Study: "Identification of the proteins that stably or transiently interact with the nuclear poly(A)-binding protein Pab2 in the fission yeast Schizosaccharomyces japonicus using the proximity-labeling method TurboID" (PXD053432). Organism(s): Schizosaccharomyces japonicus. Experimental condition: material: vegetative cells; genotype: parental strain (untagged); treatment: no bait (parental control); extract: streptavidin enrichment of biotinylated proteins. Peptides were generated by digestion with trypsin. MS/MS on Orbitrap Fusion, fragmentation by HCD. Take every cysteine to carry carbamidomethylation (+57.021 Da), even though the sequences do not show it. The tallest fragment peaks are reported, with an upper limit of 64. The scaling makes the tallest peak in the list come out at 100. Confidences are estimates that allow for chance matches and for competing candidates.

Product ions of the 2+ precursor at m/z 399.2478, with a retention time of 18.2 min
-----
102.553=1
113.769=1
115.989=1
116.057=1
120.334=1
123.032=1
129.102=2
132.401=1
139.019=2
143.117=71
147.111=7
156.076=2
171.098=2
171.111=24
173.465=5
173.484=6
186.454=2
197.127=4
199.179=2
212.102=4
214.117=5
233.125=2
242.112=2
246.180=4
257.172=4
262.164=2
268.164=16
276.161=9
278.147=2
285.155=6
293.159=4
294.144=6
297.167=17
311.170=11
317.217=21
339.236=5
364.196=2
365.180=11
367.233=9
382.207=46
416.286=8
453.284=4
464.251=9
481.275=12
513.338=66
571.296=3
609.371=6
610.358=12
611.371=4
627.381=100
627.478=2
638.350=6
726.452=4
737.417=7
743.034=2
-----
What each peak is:
ion	m/z
y6	627.38
a2	143.12
y5	513.34
b4	382.21
b2	171.11
y3	317.22
PVA internal	268.16
b5	481.28
y6-NH3	610.36
b4-NH3	365.18
VNP internal	311.17
PVAV internal	367.23
b5-NH3	464.25
y4	416.29
y1	147.11
b3	285.16
VN internal	214.12
y2	246.18
NP internal	212.10
y7	726.45
PV internal	197.13
a5	453.28
y5^2	257.17
b4-H2O	364.20
y1-H2O	129.10
Best candidate: AVNPVAVK
How sure: firm, 99%
Runners-up: none
Modified residues: none
Elemental formula: C36H64N10O10
Calculated mass: 796.4807 Da
Error: +0.4 ppm
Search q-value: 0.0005
From protein: Elongation factor 3 (tef3, B6K119)